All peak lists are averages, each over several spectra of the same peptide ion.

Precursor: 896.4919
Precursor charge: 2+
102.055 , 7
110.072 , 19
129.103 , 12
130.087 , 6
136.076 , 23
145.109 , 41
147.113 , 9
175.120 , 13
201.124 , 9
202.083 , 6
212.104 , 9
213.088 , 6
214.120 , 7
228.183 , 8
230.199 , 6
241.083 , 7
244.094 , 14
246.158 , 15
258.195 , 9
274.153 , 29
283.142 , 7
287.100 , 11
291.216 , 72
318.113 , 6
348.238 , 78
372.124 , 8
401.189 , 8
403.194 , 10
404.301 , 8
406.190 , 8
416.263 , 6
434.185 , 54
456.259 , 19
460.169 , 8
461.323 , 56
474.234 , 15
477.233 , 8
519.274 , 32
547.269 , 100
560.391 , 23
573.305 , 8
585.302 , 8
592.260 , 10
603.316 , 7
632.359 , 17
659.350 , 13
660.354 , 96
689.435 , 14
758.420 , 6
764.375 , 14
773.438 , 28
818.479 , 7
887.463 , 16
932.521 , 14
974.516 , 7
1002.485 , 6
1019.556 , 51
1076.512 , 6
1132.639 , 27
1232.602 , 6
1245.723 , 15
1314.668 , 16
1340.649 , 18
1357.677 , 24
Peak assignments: y1 = 291.216, y2 = 348.238, y3 = 461.323, y4 = 560.391, y5 = 689.435, y6 = 818.479, y7 = 932.521, y8 = 1019.556, y9 = 1132.639, y10 = 1245.723, b1 = 274.153, b2 = 434.185, b3 = 547.269, b4 = 660.354, b5 = 773.438, b7 = 974.516, b9 = 1232.602, a1 = 246.158, a2 = 406.190, a3 = 519.274, a4 = 632.359, int(IS) = 201.124, int(SN) = 202.083, int(NE) = 244.094, int(SNEE) = 460.169, Imm-E = 102.055, whole tag = 145.109
Match: (+144.10)-EC(+57.02)LLISNEEVLGK(+144.10) - high, 99%
Modified residues: an iTRAQ 4-plex tag on the N-terminus, carbamidomethylation on C2 and an iTRAQ 4-plex tag on K13
Calculated mass: 1790.9692 Da
Bond coverage: 12 of 12
Stretches of unproven order: none

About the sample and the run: Origin (species): Plasmodium falciparum. Method used for fragmentation: HCD.